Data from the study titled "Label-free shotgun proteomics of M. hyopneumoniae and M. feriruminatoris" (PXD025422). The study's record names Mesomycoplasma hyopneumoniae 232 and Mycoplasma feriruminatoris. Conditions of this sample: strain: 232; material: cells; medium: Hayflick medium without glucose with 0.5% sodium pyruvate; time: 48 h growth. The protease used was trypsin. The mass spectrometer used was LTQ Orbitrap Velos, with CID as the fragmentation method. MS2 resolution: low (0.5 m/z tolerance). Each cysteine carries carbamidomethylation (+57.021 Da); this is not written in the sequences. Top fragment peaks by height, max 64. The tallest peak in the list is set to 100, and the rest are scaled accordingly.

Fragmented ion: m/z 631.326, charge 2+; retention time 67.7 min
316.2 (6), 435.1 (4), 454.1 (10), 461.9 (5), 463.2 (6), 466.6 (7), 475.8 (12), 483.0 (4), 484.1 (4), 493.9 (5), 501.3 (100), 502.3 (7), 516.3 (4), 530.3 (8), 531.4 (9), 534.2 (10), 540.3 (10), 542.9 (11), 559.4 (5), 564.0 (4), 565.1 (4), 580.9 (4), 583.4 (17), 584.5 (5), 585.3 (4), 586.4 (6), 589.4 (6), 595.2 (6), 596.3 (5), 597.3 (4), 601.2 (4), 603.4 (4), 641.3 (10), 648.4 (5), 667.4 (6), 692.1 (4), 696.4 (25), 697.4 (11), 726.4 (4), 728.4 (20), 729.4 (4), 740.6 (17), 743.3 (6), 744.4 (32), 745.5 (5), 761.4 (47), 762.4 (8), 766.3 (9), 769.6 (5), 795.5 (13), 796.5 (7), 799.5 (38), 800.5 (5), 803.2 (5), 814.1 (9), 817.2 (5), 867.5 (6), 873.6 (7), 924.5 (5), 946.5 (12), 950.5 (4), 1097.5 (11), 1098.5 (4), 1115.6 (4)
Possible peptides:
1. SDLFANIPEQK 0.99
Elemental formula: C56H88N14O19
Monoisotopic mass: 1260.6350 Da
Share of listed intensity explained: 51%
Cleavages seen: 7 of 10
From protein: peptide chain release factor N(5)-glutamine methyltransferase (hemK, Q601G0)
Location: 132-142
Protein's organism: Mesomycoplasma hyopneumoniae
Interpreted peaks: y4 (501.3), b7 (761.4), y7 (799.5), b7-NH3 (744.4), y6 (728.4), y8 (946.5), b10-H2O (1097.5), b5 (534.2), y9 2+ (530.3), b7 isotope (762.4), y4 isotope (502.3), b4 (463.2), b3 (316.2), b7-NH3 isotope (745.5), b6 (648.4), y7 isotope (800.5), b10 (1115.6), y6 isotope (729.4), b5-H2O (516.3)